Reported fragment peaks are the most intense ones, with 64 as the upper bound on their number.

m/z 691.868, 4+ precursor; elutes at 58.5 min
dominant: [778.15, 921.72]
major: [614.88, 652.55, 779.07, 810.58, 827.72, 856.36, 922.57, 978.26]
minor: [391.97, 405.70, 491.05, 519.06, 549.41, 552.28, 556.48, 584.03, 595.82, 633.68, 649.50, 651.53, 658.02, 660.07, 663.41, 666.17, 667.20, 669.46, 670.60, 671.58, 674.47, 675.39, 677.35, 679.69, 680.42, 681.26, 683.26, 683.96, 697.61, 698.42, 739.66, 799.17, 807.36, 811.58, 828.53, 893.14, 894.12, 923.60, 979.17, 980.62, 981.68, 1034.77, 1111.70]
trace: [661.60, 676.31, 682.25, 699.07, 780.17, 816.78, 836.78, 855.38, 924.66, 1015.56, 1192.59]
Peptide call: ERVLAQLLGMVC(cam)EVRPQVHPNYR
Assignment confidence: 0.90
Chemical formula: C120H198N38O33S2 | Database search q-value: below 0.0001 | Protein: V-type proton ATPase subunit G 2 (Atp6v1g2, Q9WTT4) | Residues: 93-115 | Species: Mus musculus
Explained peaks:
549.41,y4
778.15,y12(2+)
827.72,y13(2+)
893.14,y14(2+)
595.82,y14(3+)
921.72,y15(2+)
614.88,y15(3+)
978.26,y16(2+)
652.55,y16(3+)
1034.77,y17(2+)
697.61,b6
810.58,b7
980.62,b9
491.05,b9(2+)
1111.70,b10
680.42,b6-17
552.28,y13(3+) or b5-17
677.35,b12-17(2+) or b12-18(2+)
698.42,b6 iso1
811.58,b7 iso1
981.68,b9 iso1

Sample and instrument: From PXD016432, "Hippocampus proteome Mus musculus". The sample originates from Mus musculus. Proteins were digested with trypsin. The spectra come from Orbitrap Fusion ETD, and fragmentation was by CID. MS2 resolution: low (0.5 m/z tolerance).